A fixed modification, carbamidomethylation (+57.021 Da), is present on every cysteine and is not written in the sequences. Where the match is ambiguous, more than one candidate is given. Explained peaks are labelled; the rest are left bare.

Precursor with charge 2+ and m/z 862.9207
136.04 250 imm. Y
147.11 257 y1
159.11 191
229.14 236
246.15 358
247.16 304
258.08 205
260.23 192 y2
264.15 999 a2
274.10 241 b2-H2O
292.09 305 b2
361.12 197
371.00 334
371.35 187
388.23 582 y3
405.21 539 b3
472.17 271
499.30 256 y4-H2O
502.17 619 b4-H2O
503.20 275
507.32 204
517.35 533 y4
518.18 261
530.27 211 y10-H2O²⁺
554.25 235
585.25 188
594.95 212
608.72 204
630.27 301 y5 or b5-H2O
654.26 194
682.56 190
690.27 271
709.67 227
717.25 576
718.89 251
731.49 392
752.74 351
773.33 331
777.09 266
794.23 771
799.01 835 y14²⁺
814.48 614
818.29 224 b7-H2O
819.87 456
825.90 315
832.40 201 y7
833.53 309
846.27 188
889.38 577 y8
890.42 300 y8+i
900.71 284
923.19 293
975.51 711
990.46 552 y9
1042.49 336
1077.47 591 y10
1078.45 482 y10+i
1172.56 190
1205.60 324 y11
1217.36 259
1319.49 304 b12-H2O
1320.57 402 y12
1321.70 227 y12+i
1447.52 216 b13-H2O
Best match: QYLDQSTGDSIEQIK
Reliability: 0.99
Alternatives: n/a
Mods: none
Backbone bonds with an ion: 12 of 14
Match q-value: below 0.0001
Taxon: Trichodesmium erythraeum
Neutral mass: 1723.827 Da
Order not shown by the fragments: D9-I11

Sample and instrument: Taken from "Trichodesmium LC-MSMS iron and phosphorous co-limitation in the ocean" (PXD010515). Organism: Trichodesmium erythraeum IMS101. Recorded for this sample: strain: IMS101. Digestion was done with trypsin. Source instrument: Orbitrap Fusion. MS2 resolution: low (0.5 m/z tolerance).